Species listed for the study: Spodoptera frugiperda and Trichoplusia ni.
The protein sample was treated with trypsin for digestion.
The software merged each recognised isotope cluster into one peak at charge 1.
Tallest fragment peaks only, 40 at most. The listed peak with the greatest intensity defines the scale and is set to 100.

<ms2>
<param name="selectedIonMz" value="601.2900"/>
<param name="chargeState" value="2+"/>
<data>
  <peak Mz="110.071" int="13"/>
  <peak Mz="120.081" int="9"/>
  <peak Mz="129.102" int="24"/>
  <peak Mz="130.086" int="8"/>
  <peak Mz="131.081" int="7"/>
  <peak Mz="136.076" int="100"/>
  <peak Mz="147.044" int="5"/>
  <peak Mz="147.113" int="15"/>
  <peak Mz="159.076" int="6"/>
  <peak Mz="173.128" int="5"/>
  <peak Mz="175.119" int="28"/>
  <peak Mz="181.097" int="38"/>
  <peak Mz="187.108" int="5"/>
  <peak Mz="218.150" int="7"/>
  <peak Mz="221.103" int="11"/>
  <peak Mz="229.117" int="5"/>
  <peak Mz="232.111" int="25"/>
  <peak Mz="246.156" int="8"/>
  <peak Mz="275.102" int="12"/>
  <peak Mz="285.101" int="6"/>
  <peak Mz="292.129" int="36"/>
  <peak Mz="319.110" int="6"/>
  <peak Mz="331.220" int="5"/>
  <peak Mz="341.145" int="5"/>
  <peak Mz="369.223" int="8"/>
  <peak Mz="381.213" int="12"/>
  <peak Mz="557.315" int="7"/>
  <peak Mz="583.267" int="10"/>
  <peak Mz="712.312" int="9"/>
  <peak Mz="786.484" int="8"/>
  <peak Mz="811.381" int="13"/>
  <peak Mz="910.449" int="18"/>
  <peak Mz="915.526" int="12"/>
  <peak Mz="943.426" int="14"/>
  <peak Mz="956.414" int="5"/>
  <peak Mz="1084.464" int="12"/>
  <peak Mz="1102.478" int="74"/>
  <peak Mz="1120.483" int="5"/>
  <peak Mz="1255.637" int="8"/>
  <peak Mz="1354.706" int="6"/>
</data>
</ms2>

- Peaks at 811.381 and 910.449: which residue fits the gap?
  The peaks are 99.068 apart, matching valine (V) with residue mass 99.068.

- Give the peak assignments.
  147.113 (y1 +K); 218.150 (y2 +A); 381.213 (y3 +Y); 583.267 (y5 +SD); 712.312 (y6 +E); 811.381 (y7 +V); 910.449 (y8 +V); 292.129 (b2 +YQ); 129.102 (y1-H2O); 130.086 (y1-NH3); 275.102 (b2-NH3); 136.076 (imm Y)

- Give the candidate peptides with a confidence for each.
  YQVVESDYAK (secure, 99%)

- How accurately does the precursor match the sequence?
  m/z (calc) = 601.2904; error = -0.7 ppm.

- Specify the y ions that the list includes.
  y1, y2, y3, y5, y6, y7 and y8.

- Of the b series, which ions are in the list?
  b2.